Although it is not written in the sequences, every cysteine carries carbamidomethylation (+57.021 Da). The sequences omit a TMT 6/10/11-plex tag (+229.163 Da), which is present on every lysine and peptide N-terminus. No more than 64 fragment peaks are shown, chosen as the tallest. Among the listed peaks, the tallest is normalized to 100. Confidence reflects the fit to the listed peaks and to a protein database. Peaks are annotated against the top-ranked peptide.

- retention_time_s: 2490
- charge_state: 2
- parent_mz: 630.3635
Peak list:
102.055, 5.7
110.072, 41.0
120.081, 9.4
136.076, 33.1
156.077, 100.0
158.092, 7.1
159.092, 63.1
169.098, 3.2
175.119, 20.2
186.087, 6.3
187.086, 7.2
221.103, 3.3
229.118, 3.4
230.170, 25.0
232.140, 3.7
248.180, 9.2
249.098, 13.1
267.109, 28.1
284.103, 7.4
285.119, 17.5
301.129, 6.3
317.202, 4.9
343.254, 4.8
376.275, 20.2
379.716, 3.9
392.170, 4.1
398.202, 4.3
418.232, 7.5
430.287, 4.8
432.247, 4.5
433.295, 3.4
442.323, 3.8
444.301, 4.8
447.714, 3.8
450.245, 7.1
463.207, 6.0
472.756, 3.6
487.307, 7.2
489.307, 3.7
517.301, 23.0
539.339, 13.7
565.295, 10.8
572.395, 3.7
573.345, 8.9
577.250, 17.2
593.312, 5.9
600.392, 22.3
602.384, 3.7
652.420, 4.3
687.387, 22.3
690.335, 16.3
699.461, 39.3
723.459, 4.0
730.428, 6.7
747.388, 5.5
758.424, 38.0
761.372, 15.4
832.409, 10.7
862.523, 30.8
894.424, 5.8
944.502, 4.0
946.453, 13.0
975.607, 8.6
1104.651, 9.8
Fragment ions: {"156.077": "y1 +H", "285.119": "y2 +E", "398.202": "y3 +I", "317.202": "b1 +S", "430.287": "b2 +L", "487.307": "b3 +G", "600.392": "b4 +L", "699.461": "b5 +V", "862.523": "b6 +Y", "975.607": "b7 +I", "1104.651": "b8 +E", "267.109": "y2-H2O", "572.395": "a4", "489.307": "LVYI internal", "102.055": "Imm-E", "110.072": "Imm-H", "136.076": "Imm-Y", "230.170": "whole tag"}
Top hit: SLGLVYIEH, 99%
PTMs: only the fixed ones; Precursor error: +0.0 ppm; Protein: Formate dehydrogenase-N subunit alpha (fdnG, A0A6P1ZH23); Residues the ladder does not order: none

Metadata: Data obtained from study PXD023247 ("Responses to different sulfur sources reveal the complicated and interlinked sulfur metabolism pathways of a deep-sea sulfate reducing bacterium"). The biological material was derived from Oceanidesulfovibrio marinus. The sample: run type: fraction series; strain: CS1; material: cells. Digest: trypsin. Fragmentation was carried out by HCD, with Q Exactive Plus as the instrument.